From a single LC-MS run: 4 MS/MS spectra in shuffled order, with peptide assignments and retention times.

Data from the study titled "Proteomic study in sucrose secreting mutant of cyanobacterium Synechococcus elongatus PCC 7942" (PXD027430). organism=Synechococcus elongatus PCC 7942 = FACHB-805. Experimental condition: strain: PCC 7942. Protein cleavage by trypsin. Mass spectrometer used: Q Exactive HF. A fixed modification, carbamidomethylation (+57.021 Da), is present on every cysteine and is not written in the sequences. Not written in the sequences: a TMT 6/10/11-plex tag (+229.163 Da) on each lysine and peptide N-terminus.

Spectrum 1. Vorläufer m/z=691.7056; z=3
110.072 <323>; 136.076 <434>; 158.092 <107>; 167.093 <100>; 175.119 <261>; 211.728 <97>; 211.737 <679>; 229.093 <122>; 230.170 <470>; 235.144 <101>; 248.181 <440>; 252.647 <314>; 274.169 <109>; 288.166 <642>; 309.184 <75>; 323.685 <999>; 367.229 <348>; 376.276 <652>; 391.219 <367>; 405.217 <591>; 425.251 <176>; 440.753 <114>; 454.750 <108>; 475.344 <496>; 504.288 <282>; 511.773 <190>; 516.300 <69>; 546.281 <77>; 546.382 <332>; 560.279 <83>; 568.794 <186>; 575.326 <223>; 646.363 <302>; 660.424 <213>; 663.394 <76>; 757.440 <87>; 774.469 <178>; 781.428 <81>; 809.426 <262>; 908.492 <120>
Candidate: HHAAYVNNYNNAVK (confident)
Identified fragments: 110.07 -> imm. H, 136.08 -> imm. Y, 229.09 -> internal NN, 230.17 -> cleaved tag, 252.65 -> b2++, 288.17 -> b3++, 323.69 -> b4++, 367.23 -> b1, 376.28 -> y1, 405.22 -> b5++, 454.75 -> b6++, 475.34 -> y2, 504.29 -> b2, 511.77 -> b7++, 546.38 -> y3, 560.28 -> b8-NH3++, 568.79 -> b8++, 575.33 -> b3, 646.36 -> b4, 660.42 -> y4, 757.44 -> y5-NH3, 774.47 -> y5, 781.43 -> a5, 809.43 -> b5, 908.49 -> b6
Elution time: 18.3 minutes

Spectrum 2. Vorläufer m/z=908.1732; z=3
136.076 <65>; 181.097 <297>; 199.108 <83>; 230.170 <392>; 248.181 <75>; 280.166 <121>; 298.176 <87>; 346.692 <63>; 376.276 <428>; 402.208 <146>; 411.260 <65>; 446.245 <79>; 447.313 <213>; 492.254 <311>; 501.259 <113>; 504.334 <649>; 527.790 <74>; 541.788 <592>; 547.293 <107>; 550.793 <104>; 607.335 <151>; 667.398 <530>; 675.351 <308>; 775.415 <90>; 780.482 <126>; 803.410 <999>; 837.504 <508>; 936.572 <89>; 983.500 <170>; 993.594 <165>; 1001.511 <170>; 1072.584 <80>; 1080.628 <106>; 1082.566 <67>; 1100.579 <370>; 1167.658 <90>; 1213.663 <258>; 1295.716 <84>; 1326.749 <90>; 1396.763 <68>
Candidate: SETQQPTVIITGASSGVGLYGAK (confident)
Identified fragments: 136.08 -> imm. Y, 181.10 -> internal PT-H2O, 199.11 -> internal PT, 230.17 -> cleaved tag, 280.17 -> internal PTV-H2O, 298.18 -> internal PTV, 376.28 -> y1, 411.26 -> internal PTVI, 446.25 -> b2, 447.31 -> y2, 504.33 -> y3, 547.29 -> b3, 667.40 -> y4, 675.35 -> b4, 775.42 -> a5, 780.48 -> y5, 803.41 -> b5, 837.50 -> y6, 936.57 -> y7, 983.50 -> b7-H2O, 993.59 -> y8, 1001.51 -> b7, 1072.58 -> a8, 1080.63 -> y9, 1082.57 -> b8-H2O, 1100.58 -> b8, 1167.66 -> y10, 1213.66 -> b9, 1295.72 -> y12, 1326.75 -> b10, 1396.76 -> y13
Elution time: 68.1 minutes

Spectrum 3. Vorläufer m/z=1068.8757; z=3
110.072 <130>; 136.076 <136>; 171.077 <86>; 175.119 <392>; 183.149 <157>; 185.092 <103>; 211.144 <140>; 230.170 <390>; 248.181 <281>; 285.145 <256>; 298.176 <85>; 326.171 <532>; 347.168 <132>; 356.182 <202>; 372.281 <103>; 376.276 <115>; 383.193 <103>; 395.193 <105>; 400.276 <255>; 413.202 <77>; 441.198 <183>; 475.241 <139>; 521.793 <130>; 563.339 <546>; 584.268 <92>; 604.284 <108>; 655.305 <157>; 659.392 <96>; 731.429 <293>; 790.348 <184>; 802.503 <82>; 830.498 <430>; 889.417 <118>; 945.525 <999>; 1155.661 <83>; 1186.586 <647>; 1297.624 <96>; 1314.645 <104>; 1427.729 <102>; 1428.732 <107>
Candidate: GIYPAVDPLDSTSTMLQPSIVGEEHYR (confident)
Identified fragments: 110.07 -> imm. H, 136.08 -> imm. Y, 175.12 -> y1, 183.15 -> internal PL-CO, 185.09 -> internal PS, 211.14 -> internal PL, 230.17 -> cleaved tag, 298.18 -> internal PSI, 326.17 -> internal DPL, 372.28 -> a2, 383.19 -> internal PAVD, 400.28 -> b2, 413.20 -> internal PLDS, 441.20 -> internal DPLD, 475.24 -> y3, 563.34 -> b3, 604.28 -> y4, 731.43 -> b5, 790.35 -> y6, 802.50 -> a6, 830.50 -> b6, 889.42 -> y7, 945.53 -> b7, 1155.66 -> b9, 1186.59 -> y10, 1297.62 -> y11-NH3, 1314.65 -> y11, 1427.73 -> y12, 1428.73 -> y12 isotope
Elution time: 80.2 minutes

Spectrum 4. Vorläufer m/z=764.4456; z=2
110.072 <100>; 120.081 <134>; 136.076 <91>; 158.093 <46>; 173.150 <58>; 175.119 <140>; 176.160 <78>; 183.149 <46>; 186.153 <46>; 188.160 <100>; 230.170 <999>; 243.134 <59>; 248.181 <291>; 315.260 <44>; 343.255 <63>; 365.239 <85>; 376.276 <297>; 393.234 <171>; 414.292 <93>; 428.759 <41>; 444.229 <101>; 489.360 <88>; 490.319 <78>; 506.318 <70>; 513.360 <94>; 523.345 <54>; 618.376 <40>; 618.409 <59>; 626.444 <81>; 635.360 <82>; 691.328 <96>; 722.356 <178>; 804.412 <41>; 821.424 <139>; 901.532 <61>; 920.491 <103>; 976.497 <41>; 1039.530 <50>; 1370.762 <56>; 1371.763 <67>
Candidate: YLEQFEIK (confident)
Identified fragments: 120.08 -> imm. F, 136.08 -> imm. Y, 230.17 -> cleaved tag, 365.24 -> a1, 376.28 -> y1, 393.23 -> b1, 489.36 -> y2, 506.32 -> b2, 618.41 -> y3, 635.36 -> b3, 1039.53 -> b6
Elution time: 66.8 minutes